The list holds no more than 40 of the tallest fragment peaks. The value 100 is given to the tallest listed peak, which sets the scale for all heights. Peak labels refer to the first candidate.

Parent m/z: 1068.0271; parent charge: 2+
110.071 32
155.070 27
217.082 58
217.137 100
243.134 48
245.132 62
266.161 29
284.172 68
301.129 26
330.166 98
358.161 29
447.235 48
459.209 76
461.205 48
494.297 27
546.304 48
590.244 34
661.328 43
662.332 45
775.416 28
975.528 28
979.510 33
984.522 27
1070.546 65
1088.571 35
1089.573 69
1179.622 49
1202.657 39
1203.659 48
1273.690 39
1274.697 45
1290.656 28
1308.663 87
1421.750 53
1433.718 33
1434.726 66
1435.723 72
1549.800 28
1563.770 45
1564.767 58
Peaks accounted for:
- y2, 284.172
- y3, 447.235
- y4, 546.304
- y5, 661.328
- y9, 1088.571
- b2, 245.132
- b4, 461.205
- y2-18, 266.161
- a2, 217.137
- internal-LTD, 330.166
- internal-DLE, 358.161
- internal-TDLE, 459.209
- imm(H), 110.071
Sequence: MLTDLEC(cam)AINSLIDVYHK
Certainty: 90%
Alternatives: none
Modifications: carbamidomethylation on C7; Chemical formula: C93H151N23O30S2; Calculated monoisotopic mass: 2134.0439 Da; Precursor mass error: -2.0 ppm; Share of listed intensity explained: 37%; Bonds covered: 7 of 17; Observed mass: 2134.040 Da

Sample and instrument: Organism: Bos taurus. Proteins were digested with trypsin. These are HCD spectra acquired on Q Exactive HF.